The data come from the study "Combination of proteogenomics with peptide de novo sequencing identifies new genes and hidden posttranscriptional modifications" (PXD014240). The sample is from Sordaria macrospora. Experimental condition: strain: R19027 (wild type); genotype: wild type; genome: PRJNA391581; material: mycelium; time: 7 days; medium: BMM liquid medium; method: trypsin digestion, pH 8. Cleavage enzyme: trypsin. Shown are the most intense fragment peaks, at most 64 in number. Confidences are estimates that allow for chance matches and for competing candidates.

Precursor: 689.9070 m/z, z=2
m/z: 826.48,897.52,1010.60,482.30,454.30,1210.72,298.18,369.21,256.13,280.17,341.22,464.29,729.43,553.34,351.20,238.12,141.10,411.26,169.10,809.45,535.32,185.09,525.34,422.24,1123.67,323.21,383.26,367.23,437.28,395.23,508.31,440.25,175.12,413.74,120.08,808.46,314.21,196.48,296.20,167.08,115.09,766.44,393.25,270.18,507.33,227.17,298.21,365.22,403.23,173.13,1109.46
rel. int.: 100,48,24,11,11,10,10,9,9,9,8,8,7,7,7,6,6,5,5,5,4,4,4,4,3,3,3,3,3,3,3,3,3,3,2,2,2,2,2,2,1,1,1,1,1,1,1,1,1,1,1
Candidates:
  APSLLAPPAVSSLR (99%)
PTMs: none
Elemental formula: C62H107N17O18
Calculated monoisotopic mass: 1377.7980 Da
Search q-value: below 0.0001
Protein match: non-specific serine/threonine protein kinase (SMACR_00327, A0A8S9A572)
Position in protein: 7-20
Observed mass: 1377.799 Da
Stretches of unproven order: A1-P2, P8-L13
Peak assignments: 141.10: a(2); 167.08: int(PS-H2O); 169.10: b(2); 175.12: y(1); 185.09: int(PS); 227.17: int(LL); 238.12: b(3)-H2O; 256.13: b(3); 280.17: int(PSL-H2O); 296.20: int(SLL-H2O); 298.18: int(PSL); 298.21: int(LLA); 314.21: int(SLL); 341.22: a(4); 351.20: b(4)-H2O; 365.22: y(7)(2+); 369.21: b(4); 411.26: int(PSLL); 413.74: y(8)(2+); 454.30: a(5); 464.29: b(5)-H2O; 482.30: b(5); 525.34: a(6); 535.32: b(6)-H2O; 553.34: b(6); 729.43: y(7); 808.46: y(8)-H2O; 809.45: y(8)-NH3; 826.48: y(8); 897.52: y(9); 1010.60: y(10); 1123.67: y(11); 1210.72: y(12)